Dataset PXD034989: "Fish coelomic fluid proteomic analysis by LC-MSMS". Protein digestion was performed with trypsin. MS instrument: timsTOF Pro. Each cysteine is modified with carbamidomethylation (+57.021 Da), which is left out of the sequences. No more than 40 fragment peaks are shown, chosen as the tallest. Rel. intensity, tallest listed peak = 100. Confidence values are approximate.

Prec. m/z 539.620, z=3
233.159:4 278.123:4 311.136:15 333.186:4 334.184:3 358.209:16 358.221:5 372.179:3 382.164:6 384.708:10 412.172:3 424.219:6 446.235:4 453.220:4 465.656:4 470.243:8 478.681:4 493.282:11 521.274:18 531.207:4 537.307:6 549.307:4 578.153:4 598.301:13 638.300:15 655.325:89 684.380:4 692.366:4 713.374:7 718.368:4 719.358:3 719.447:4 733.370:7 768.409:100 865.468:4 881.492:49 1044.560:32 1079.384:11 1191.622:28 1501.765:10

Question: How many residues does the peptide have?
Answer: 14 residues in total.

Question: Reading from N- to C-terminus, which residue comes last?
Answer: Arginine, written R.

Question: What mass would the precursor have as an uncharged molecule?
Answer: That works out to 1615.838 Da: (m/z − 1.00728) × 3.

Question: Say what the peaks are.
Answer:
y3+: 333.186
y4+: 470.243
y5+: 598.301
y6+: 655.325
y7+: 768.409
y7++: 384.708
y8+: 881.492
y9+: 1044.560
y10+: 1191.622
y4-NH3+: 453.220
y6-NH3+: 638.300
int. FY: 311.136
int. PLF: 358.209
int. LFY: 424.219
int. PLFY: 521.274
int. LFYI: 537.307

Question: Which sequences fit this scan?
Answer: NTPLFYIIGQHSAR
Est. probability: 99%

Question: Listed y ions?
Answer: y3, y4, y5, y6, y7, y8, y9 and y10.

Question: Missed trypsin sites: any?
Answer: No missed sites.

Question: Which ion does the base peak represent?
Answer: At m/z 768.409: y7+, corresponding to the last 7 residues (IGQHSAR), charge 1+.

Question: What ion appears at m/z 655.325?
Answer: The ion observed at m/z 655.325 is y6+. It represents the last 6 residues (GQHSAR), charge 1+.